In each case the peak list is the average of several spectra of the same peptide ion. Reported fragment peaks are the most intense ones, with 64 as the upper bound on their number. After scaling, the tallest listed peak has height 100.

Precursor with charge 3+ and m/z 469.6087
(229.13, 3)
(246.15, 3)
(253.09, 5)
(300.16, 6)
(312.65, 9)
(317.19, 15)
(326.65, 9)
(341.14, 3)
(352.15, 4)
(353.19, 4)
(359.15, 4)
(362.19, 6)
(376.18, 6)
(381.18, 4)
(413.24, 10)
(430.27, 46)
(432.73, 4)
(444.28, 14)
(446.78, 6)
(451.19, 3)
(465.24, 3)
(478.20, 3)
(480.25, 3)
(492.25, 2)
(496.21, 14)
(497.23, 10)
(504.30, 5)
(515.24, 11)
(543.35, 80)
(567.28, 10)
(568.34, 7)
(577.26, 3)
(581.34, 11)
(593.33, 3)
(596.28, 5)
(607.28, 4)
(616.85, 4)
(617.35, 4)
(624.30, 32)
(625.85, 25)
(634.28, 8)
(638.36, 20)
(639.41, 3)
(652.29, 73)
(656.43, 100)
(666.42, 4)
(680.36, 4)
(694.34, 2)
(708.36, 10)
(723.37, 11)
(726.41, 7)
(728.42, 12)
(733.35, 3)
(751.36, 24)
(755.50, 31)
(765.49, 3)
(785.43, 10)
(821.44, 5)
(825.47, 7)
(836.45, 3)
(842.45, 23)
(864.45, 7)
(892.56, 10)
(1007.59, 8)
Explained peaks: 229.13 is y2-17; 246.15 is y2; 253.09 is internal-DH; 300.16 is y3-17; 317.19 is y3; 326.65 is b6^2+; 352.15 is internal-DHV; 359.15 is internal-DKD; 376.18 is b7^2+; 381.18 is internal-KDH; 413.24 is y4-17; 430.27 is y4; 432.73 is b8^2+; 446.78 is y8^2+; 465.24 is internal-DHVL; 480.25 is internal-KDHV; 496.21 is internal-DKDH; 497.23 is b5-18; 504.30 is y9^2+; 515.24 is b5; 543.35 is y5; 568.34 is y10^2+; 616.85 is b12^2+; 617.35 is y11-17^2+; 624.30 is a6; 625.85 is y11^2+; 634.28 is b6-18; 639.41 is y6-17; 652.29 is b6; 656.43 is y6; 723.37 is a7; 733.35 is b7-18; 751.36 is b7; 755.50 is y7; 836.45 is a8; 864.45 is b8; 892.56 is y8; 1007.59 is y9
Possible sequences: {"GVDKDHVLLLAAR": "99%"}
Chemical formula: C62H107N19O18; Theoretical neutral mass: 1405.8041 Da; Share of listed intensity explained: 76%; Backbone bonds with an ion: 11 of 12; Residues the ladder does not order: G1-V2

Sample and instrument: Organism(s): Zea mays. Precursor fragmentation: CID.